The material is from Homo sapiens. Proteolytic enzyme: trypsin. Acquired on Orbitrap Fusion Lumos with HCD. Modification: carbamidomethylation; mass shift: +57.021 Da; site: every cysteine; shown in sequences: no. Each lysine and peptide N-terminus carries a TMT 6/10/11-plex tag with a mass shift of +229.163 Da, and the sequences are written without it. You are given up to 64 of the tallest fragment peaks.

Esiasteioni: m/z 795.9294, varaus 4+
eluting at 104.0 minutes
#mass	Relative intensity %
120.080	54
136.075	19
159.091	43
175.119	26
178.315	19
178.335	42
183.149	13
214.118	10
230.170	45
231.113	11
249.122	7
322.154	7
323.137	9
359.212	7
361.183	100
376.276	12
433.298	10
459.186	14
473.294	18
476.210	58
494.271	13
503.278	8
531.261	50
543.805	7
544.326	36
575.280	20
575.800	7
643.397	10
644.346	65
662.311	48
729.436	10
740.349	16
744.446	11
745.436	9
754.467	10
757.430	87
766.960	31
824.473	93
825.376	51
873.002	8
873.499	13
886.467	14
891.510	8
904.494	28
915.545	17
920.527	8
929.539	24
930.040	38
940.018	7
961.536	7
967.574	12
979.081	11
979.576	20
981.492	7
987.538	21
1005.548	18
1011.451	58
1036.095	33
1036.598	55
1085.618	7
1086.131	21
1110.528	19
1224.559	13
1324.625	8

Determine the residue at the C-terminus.
Arginine, i.e. R.

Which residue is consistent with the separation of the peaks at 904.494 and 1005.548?
Delta = 101.054; match: threonine (T) (residue mass 101.048).

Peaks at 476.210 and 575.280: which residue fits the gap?
That is a gap of 99.070, so it matches valine (V) (residue mass 99.068).

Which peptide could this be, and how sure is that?
EGDLLFTVAKDPIVNVWYSVN[+0.9840]GER
Estimated probability: 0.99

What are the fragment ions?
120.080: F immonium, 136.075: Y immonium, 159.091: W immonium, 175.119: y1, 214.118: int(VN), 230.170: cleaved tag, 231.113: int(FT-H2O), 249.122: int(FT), 359.212: b1, 361.183: y3, 459.186: y4-NH3, 473.294: int(KD), 476.210: y4, 531.261: b3, 544.326: int(AKD), 575.280: y5, 643.397: int(VAKD), 644.346: b4, 662.311: y6, 729.436: a5, 757.430: b5, 766.960: b10++, 824.473: b11++, 825.376: y7, 873.002: b12++, 873.499: b12++ M+1, 904.494: b6, 920.527: b13-H2O++, 929.539: b13++, 930.040: b13++ M+1, 979.081: b14++, 979.576: b14++ M+1, 987.538: b7-H2O, 1005.548: b7, 1011.451: y8, 1036.095: b15++, 1036.598: b15++ M+1, 1085.618: b16++, 1110.528: y9, 1224.559: y10